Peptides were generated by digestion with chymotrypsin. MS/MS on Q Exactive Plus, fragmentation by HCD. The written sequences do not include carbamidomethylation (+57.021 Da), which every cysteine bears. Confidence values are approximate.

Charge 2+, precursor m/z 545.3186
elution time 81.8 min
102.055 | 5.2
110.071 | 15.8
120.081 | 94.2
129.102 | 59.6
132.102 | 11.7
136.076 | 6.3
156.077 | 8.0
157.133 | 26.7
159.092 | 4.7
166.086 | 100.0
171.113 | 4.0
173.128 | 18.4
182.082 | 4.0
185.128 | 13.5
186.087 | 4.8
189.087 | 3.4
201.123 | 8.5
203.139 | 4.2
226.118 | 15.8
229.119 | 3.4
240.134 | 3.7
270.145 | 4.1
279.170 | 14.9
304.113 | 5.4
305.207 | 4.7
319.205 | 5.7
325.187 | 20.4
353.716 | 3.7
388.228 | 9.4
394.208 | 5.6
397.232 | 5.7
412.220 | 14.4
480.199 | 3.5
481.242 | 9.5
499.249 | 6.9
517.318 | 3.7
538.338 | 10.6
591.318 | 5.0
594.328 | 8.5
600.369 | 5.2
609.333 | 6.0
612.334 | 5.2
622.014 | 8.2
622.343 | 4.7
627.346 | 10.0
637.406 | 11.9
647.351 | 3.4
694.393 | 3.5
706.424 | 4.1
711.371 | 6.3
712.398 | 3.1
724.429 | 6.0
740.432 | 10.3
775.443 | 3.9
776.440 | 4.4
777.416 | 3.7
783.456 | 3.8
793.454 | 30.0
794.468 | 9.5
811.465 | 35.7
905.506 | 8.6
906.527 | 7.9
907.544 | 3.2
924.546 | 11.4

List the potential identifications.
* ALKPQVSSIF [almost certain]

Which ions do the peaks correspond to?
166.086 = y1, 279.170 = y2, 777.416 = y7, 905.506 = y8, 185.128 = b2, 538.338 = b5, 637.406 = b6, 319.205 = b6(2+), 724.429 = b7, 811.465 = b8, 924.546 = b9, 706.424 = b7-H2O, 353.716 = b7-H2O(2+), 793.454 = b8-H2O, 397.232 = b8-H2O(2+), 906.527 = b9-H2O, 157.133 = a2, 173.128 = SI-CO internal, 201.123 = SI internal, 226.118 = PQ internal, 325.187 = PQV internal, 412.220 = PQVS internal, 499.249 = PQVSS internal, 612.334 = PQVSSI internal, 120.081 = F immonium

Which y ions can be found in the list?
y1, y2, y7 and y8.

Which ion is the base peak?
The peak at m/z 166.086 is y1: the last residue (F), charge 1+.